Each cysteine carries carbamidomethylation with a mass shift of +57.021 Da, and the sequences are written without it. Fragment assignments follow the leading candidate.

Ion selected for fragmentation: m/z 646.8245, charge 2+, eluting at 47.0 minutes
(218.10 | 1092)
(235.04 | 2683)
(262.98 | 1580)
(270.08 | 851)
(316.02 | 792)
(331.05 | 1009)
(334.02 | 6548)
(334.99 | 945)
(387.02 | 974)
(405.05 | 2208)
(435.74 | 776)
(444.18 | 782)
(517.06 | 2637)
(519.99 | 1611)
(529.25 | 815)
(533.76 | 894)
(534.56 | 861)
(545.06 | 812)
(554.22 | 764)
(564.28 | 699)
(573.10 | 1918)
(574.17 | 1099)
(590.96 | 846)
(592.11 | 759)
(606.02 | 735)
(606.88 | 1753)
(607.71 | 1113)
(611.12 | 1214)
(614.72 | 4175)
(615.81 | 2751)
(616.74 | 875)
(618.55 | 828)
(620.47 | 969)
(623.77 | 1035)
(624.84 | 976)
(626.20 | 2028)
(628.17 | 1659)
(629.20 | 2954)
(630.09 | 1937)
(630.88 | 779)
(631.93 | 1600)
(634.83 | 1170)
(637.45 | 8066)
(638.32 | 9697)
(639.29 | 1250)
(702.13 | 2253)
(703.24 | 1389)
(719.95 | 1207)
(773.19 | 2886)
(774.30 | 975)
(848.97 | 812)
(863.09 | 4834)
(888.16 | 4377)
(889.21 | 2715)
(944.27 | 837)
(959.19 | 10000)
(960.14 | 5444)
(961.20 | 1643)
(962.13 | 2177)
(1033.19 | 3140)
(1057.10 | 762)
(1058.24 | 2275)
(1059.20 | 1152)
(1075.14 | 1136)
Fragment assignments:
- 218.10: y2
- 331.05: y3
- 444.18: y4
- 573.10: y5
- 702.13: y6
- 773.19: y7
- 888.16: y8
- 959.19: y9
- 1058.24: y10
- 235.04: b2
- 334.02: b3
- 405.05: b4
- 519.99: b5
- 590.96: b6
- 719.95: b7
- 848.97: b8
- 962.13: b9
- 1075.14: b10
- 435.74: y8-18^2+
- 564.28: y11-18^2+
- 316.02: b3-18
- 944.27: b9-18
- 1057.10: b10-18
- 387.02: b4-18 or y7^2+
- 637.45: parent-18^2+
- 774.30: y7 13C
- 889.21: y8 13C
- 960.14: y9 13C
- 1059.20: y10 13C
Candidate: M[Oxidation]SVADAEELIAK
Est. probability: 99%
Formula: C54H93N13O21S; Precursor mass error: +1.1 ppm; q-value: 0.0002

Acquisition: Digestion protease: trypsin. The technique used to fragment the peptides was CID. Expect fragment mass errors of up to 0.5 m/z.